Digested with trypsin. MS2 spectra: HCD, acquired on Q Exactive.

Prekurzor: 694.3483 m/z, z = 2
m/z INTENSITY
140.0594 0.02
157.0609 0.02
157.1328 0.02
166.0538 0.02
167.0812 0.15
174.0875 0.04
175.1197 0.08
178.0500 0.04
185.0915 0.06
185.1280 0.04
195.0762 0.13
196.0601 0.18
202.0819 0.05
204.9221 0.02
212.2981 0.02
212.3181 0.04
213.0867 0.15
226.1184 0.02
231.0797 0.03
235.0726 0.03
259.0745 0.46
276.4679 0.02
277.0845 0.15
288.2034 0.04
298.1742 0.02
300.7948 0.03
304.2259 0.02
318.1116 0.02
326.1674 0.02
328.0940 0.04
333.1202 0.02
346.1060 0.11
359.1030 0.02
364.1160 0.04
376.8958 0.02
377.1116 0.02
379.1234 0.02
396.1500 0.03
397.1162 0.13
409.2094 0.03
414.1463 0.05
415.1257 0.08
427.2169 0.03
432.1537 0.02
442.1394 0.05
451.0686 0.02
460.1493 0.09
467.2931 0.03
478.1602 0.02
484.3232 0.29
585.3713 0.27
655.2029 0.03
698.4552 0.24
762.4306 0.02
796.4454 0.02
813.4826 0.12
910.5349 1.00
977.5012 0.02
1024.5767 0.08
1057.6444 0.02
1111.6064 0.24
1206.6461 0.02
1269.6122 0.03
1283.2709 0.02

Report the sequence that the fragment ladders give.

The uncharged mass of the precursor at m/z 694.3483 (2+) is 1386.682 Da.

With water plus a proton (19.018) as the starting point, the y ladder from the C-terminus reads:
y1 175.1197: +156.1019 = R
y2 288.2034: +113.0837 = L/I
y4 484.3232: +196.1198 = a gap that fits P + V (order open)
y5 585.3713: +101.0481 = T
y6 698.4552: +113.0839 = L/I
y7 813.4826: +115.0274 = D
y8 910.5349: +97.0523 = P
y9 1024.5767: +114.0418 = N
y10 1111.6064: +87.0297 = S
Difference between MH+ and the last y ion: 276.08 = a gap that fits E + M(+15.99) (order open)

With a proton (1.007) as the starting point, the b ladder from the N-terminus reads:
b2 277.0845: +276.0772 = a gap that fits E + M(+15.99) (order open)
b3 364.1160: +87.0315 = S
b4 478.1602: +114.0442 = N

That gives (276.0772 Da)SNPDLT(196.1198 Da)LR; these steps do not settle the rest. L is written for L/I.

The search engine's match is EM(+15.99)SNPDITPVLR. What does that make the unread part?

EM(+15.99) accounts for the 276.0772 gap (calc. 276.078).
PV accounts for the 196.1198 gap (calc. 196.121).
Peptide mass: 1386.681 Da (calculated).

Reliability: 0.99
Assigned peaks: internal-SN-CO = 174.0875, y1 = 175.1197, internal-SN = 202.0819, b2-CH4SO = 213.0867, internal-M(+15.99)S = 235.0726, b2-H2O = 259.0745, b2 = 277.0845, y2 = 288.2034, internal-TPV = 298.1742, b3-H2O = 346.1060, b3 = 364.1160, internal-PDIT = 427.2169, b4-H2O = 460.1493, y4-NH3 = 467.2931, b4 = 478.1602, y4 = 484.3232, y5 = 585.3713, y6 = 698.4552, y7 = 813.4826, y8 = 910.5349, y9 = 1024.5767, y10 = 1111.6064